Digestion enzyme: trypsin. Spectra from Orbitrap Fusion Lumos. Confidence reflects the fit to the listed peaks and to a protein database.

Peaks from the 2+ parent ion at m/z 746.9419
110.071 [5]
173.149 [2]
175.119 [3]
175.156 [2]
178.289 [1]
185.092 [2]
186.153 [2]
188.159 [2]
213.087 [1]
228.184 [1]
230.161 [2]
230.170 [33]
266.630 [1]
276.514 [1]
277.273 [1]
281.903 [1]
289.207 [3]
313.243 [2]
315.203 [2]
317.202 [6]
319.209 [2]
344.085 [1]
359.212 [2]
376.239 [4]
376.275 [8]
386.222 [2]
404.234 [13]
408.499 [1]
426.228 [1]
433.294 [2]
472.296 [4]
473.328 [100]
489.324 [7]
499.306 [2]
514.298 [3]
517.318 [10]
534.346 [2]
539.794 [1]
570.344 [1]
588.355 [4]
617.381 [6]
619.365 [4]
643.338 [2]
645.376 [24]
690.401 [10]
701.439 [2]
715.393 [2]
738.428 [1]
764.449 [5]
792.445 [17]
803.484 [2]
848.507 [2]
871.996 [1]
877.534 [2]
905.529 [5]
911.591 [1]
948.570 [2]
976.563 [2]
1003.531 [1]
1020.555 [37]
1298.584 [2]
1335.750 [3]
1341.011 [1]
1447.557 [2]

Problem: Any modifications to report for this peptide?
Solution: Yes. Modification entry: a TMT 6/10/11-plex tag on the N-terminus and a TMT 6/10/11-plex tag on K9.

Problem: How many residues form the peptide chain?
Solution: It has 9 residues.

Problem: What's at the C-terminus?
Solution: K, that is, lysine.

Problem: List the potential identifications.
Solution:
* [TMT6plex]-SSLQFIDPK[TMT6plex], 99%

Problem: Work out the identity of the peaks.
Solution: int(DP-CO) = 185.092, int(DP) = 213.087, intact tag = 230.170, a1 = 289.207, b1 = 317.202, a2 = 376.239, y1 = 376.275, b2-H2O = 386.222, b2 = 404.234, y2 = 473.328, a3 = 489.324, b3-H2O = 499.306, b3 = 517.318, y3-H2O = 570.344, y3 = 588.355, a4 = 617.381, b4 = 645.376, y4 = 701.439, precursor-NH3++ = 738.428, a5 = 764.449, b5 = 792.445, y5 = 848.507, a6 = 877.534, b6 = 905.529, y6 = 976.563, b7-NH3 = 1003.531, b7 = 1020.555